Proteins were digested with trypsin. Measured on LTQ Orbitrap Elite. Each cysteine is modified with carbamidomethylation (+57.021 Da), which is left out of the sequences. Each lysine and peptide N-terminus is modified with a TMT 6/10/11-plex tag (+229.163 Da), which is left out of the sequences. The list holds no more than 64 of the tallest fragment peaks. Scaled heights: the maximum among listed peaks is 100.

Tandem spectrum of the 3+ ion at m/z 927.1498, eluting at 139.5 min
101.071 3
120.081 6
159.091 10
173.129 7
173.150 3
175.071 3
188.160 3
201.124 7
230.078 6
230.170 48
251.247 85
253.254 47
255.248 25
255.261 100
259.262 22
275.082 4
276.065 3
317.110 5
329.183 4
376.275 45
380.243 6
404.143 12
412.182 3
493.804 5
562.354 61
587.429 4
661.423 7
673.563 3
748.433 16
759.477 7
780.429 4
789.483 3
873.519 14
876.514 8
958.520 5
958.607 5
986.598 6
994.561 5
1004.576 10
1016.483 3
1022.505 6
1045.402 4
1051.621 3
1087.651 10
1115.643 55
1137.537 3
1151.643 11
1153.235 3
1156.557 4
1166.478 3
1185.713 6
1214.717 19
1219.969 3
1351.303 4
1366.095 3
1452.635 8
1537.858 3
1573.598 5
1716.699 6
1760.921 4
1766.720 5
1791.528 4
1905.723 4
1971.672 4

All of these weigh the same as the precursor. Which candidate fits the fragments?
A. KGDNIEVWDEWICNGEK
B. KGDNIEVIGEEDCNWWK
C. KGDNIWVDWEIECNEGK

B fits best. Per candidate, the matched b and y ions number 9 for A, 14 for B and 7 for C.

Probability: 99%
Peaks accounted for: 376.28 [y_1]; 562.35 [y_2]; 748.43 [y_3]; 1022.51 [y_5]; 1137.54 [y_6]; 1452.64 [y_9]; 587.43 [b_1]; 759.48 [b_3]; 380.24 [b_3 2+]; 873.52 [b_4]; 986.60 [b_5]; 493.80 [b_5 2+]; 1115.64 [b_6]; 1214.72 [b_7]; 958.61 [a_5]; 1087.65 [a_6]; 159.09 [immonium W]; 230.17 [intact tag]